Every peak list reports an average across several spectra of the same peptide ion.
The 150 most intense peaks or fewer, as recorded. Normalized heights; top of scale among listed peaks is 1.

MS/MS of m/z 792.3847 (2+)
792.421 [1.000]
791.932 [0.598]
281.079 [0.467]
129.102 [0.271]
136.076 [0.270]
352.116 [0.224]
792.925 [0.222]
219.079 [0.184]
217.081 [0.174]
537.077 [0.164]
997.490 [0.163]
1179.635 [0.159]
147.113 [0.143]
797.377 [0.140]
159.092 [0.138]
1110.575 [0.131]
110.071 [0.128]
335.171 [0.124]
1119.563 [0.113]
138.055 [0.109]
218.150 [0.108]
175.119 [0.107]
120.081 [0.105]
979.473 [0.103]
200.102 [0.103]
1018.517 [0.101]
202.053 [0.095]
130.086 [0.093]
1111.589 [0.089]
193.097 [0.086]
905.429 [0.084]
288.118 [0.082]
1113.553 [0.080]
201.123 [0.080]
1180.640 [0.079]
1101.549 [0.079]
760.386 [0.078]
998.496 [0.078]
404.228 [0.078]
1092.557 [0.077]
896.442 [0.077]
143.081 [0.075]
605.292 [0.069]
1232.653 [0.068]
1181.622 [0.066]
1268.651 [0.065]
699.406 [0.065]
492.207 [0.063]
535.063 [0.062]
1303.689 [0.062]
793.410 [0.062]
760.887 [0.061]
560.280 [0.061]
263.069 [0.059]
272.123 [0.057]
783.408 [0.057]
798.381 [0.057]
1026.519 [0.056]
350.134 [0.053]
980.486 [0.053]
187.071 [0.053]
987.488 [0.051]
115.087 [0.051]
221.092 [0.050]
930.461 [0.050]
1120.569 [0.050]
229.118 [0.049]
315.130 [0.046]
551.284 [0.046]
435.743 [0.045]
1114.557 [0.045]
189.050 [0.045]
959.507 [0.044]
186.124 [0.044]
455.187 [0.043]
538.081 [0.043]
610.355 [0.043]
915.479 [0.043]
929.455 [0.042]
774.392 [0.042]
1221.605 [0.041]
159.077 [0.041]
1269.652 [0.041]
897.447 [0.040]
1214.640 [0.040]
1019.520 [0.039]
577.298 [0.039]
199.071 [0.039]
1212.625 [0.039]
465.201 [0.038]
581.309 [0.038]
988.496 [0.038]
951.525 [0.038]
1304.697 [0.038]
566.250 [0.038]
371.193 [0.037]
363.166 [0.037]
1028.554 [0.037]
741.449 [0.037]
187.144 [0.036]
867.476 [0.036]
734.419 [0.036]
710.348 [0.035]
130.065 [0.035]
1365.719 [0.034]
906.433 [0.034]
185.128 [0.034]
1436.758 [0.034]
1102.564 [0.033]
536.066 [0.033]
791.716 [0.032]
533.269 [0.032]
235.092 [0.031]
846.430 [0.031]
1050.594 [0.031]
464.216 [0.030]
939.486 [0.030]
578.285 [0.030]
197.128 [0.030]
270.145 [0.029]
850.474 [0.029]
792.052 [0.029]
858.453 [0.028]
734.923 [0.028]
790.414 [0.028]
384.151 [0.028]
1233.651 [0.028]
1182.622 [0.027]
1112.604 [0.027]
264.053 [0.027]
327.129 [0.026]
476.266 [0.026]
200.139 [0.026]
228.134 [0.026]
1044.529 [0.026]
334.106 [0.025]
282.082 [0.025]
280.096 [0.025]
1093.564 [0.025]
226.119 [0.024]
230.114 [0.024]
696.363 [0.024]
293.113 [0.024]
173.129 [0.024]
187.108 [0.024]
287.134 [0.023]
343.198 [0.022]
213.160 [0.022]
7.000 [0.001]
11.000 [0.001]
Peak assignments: 281.079 y2 | 136.076 imm(Y) | 352.116 y3 | 217.081 y2-64 | 335.171 a4 | 1119.563 b11 | 979.473 y9 | 200.102 b3 | 1018.517 b10 | 905.429 b9 | 288.118 y3-64 | 1101.549 b11-18 | 760.386 precursor-64^2 | 1092.557 y10 | 143.081 b2 | 605.292 b6 | 1232.653 b12 | 492.207 b5 | 1303.689 b13 | 760.887 precursor-64^2+i | 560.280 b11^2 | 263.069 y2-18 | 350.134 GYE internal | 980.486 y9+i | 115.087 a2 | 1120.569 b11+i | 551.284 b11-18^2 | 915.479 y9-64 | 1221.605 y11 | 1214.640 b12-18 | 1019.520 b10+i | 577.298 a6 | 465.201 y4 | 1304.697 b13+i | 566.250 y5 | 363.166 b4 | 1028.554 y10-64 | 906.433 b9+i | 1102.564 b11-18+i | 464.216 a5 | 858.453 y8-64 | 790.414 b8 | 1233.651 b12+i | 334.106 y3-18 | 282.082 y2+i | 1093.564 y10+i
Putative IDs:
1. AAGYELGKDITLAM(+15.99)D [99%]
Mods: oxidation on M14
Chemical formula: C68H110N16O25S
Calculated monoisotopic mass: 1582.7549 Da
Explained intensity: 32%
From protein: Enolase (eno, P0A6P9)
Position in protein: 232-246
Taxon: Escherichia coli
Order taken from the database: G7-K8, M14-D15

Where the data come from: Organism of origin: Escherichia coli. These are HCD spectra.